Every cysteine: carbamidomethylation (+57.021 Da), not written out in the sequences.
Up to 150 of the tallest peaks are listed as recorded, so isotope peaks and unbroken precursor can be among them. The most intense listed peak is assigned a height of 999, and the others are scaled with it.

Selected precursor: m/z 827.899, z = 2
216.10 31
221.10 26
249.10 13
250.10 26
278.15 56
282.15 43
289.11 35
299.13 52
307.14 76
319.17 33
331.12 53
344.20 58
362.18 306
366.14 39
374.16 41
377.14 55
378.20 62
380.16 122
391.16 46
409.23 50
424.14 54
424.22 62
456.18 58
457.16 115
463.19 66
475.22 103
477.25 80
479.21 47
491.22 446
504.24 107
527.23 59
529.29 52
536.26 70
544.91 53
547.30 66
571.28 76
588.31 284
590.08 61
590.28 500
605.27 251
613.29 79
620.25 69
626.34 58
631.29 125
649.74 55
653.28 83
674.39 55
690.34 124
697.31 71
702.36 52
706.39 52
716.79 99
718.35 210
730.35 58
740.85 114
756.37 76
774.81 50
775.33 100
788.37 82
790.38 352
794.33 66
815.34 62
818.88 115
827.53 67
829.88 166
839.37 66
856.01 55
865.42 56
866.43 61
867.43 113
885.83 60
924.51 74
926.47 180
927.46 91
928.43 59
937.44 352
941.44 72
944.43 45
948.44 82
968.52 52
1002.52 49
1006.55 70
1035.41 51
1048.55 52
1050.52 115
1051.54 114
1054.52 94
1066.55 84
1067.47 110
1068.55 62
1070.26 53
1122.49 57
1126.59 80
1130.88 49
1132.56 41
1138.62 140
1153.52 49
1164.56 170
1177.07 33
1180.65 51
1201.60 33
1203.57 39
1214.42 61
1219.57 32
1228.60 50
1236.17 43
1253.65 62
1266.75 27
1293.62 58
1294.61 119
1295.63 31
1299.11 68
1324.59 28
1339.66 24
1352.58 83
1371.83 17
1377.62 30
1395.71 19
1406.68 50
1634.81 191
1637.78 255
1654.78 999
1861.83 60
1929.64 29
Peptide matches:
* (pyro)-QHIENLFSDLQDGR (strong, 90%)
Mods: cyclisation to pyroglutamate on the N-terminus; Formula: C71H107N21O25; Bonds covered: 9 of 13; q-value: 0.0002; Measured neutral mass: 1653.783 Da; Order not shown by the fragments: Q1-H2, S8-D9, Q11-G13
Fragment annotation:
mz,ion
1654.78,p
491.22,b4
937.44,y8
790.38,y7
362.18,b3
588.31,y5
605.27,b5
718.35,b6
1164.56,y10
1050.52,y9
818.88,p-H2O(2+)
740.85,b13(2+)
1067.47,b9
475.22,y4
571.28,y5-NH3
866.43,b7+i
1293.62,y11
865.42,b7
1406.68,y12
221.10,a2
249.10,b2

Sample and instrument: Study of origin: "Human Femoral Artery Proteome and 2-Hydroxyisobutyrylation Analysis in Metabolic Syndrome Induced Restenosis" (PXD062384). Organism: Homo sapiens. Proteins were subjected to digestion with trypsin. The mass spectrometer used for acquisition was timsTOF Pro. Processing: isotope clusters collapsed and converted to charge 1; other peaks left as measured.